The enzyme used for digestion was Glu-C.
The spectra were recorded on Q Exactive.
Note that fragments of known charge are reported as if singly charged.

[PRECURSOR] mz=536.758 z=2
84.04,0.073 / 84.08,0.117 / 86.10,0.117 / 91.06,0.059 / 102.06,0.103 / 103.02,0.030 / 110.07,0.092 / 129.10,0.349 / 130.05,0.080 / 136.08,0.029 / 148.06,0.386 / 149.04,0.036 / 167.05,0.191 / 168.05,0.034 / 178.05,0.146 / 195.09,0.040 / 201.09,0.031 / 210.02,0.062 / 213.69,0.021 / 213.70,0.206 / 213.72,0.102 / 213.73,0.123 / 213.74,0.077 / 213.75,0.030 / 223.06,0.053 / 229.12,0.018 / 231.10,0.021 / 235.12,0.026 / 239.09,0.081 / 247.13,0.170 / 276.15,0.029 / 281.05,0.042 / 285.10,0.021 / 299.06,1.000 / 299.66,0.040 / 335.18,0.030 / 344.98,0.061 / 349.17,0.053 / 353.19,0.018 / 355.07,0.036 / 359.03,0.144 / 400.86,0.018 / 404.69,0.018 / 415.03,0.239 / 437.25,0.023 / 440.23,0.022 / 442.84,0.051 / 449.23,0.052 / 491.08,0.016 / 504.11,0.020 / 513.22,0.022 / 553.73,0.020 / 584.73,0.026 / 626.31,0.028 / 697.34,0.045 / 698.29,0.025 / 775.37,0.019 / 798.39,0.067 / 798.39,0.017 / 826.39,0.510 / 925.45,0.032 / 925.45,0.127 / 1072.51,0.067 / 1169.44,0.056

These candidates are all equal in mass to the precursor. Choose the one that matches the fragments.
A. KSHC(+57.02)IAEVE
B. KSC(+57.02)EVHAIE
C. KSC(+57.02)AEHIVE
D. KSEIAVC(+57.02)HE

A
Number of matched b and y ions: 9 for A, 4 for B, 7 for C and 2 for D.

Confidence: secure, 99%
Peaks accounted for:
| m/z | ion |
|---|---|
| 84.04 | immonium E-H2O |
| 84.08 | immonium K-NH3 |
| 86.10 | immonium L/I |
| 102.06 | immonium E |
| 110.07 | immonium H |
| 130.05 | y_1-H2O |
| 148.06 | y_1 |
| 229.12 | y_2-H2O |
| 247.13 | y_2 |
| 335.18 | b_3-H2O |
| 349.17 | b_6^2+ |
| 353.19 | b_3 |
| 404.69 | b_7-H2O^2+ |
| 513.22 | b_4 |
| 626.31 | b_5 |
| 697.34 | b_6 |
| 798.39 | a_7 |
| 826.39 | b_7 |
| 925.45 | b_8 |
| 1072.51 | prec |